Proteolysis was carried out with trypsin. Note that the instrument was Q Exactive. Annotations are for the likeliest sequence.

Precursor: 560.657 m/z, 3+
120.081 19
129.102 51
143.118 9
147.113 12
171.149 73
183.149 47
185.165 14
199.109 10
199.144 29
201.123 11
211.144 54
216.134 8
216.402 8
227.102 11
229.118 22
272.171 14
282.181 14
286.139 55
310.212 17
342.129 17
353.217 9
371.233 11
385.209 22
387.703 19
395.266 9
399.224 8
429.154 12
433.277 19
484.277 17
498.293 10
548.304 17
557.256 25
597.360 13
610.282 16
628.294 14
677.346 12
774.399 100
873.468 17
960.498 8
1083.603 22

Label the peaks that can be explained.
mz,ion
129.10,y1-H2O+
147.11,y1+
171.15,a2+
183.15,int. LP-CO
199.11,int. PE-CO
199.14,b2+
201.12,y2-NH3+
211.14,int. LP
216.13,int. SK
227.10,int. PE
229.12,int. ID
286.14,int. IDG
310.21,int. PIV
342.13,int. PED
385.21,int. VIDG
387.70,y7++
399.22,int. IDGL
433.28,y4+
484.28,b5+
548.30,y5+
557.26,int. PEDSK
597.36,b6+
628.29,int. PEDSKA
677.35,y6+
774.40,y7+
873.47,y8+
1083.60,y10+

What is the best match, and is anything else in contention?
{"VVIDGLPIVPEDSKAK": "confident, 99%"}

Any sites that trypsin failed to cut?
1, C-terminal to K14.

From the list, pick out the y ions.
y1, y4, y5, y6, y7, y8 and y10.

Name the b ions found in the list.
b2, b5 and b6.